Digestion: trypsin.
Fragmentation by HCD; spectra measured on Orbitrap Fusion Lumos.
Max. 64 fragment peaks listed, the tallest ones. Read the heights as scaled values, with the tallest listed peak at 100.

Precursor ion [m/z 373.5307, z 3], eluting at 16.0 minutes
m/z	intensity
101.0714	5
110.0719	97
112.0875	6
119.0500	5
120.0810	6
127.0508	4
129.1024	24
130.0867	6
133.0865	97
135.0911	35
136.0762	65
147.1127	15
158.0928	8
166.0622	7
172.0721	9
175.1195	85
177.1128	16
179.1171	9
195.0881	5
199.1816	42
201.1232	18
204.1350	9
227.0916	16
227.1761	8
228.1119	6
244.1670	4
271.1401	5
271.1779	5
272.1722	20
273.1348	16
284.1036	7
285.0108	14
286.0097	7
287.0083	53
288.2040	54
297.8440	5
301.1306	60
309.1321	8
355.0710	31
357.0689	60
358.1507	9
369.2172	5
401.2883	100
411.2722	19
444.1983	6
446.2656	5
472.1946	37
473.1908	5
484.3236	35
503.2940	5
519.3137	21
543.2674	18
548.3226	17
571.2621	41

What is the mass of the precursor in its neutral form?
1117.570 Da, the result of (m/z minus 1.00728) times 3.

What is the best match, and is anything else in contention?
YHGNVM(ox)LLR
Probability: 99%

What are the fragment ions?
y1 +R = 175.1195, y2 +L = 288.2040, y3 +L = 401.2883, y4 +M(ox) = 548.3226, b2 +YH = 301.1306, b3 +G = 358.1507, b4 +N = 472.1946, b5 +V = 571.2621, y1-NH3 = 158.0928, y2-NH3 = 271.1779, y4-CH4SO = 484.3236, a2 = 273.1348, a4 = 444.1983, a5 = 543.2674, internal-GN = 172.0721, internal-HG = 195.0881, internal-LL-CO = 199.1816, internal-LL = 227.1761, internal-GNV = 271.1401, internal-HGN = 309.1321, imm(H) = 110.0719, imm(R-NH3) = 112.0875, imm(Y) = 136.0762

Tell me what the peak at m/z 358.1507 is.
At m/z 358.1507 the ion is b3, which denotes the first 3 residues (YHG), charge 1+.

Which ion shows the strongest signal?
That peak, m/z 401.2883, is y3: the last 3 residues (LLR), charge 1+.